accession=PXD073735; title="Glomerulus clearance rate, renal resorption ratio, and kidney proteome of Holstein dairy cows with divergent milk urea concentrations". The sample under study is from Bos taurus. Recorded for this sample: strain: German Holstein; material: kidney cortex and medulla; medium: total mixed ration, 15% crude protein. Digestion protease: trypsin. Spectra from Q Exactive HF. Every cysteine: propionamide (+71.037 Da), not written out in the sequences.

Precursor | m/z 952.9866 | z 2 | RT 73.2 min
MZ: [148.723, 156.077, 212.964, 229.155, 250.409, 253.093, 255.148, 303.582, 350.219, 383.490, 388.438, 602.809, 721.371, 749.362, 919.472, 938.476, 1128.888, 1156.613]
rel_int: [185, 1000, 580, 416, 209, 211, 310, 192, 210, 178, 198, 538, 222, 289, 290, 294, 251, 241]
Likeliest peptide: VIHDHFGIVEGLMTTVH
Match confidence: 0.90
Molecular formula: C86H133N23O24S | Precursor mass error: -1.5 ppm | Matched intensity: 53% | Precursor neutral mass: 1903.959 Da | Peptide ends: one end was not made by the enzyme
Peak assignments:
y1 156.077
y2 255.148
y11 1156.613
b3 350.219
b6 749.362
b8 919.472
b11²⁺ 602.809
int HD 253.093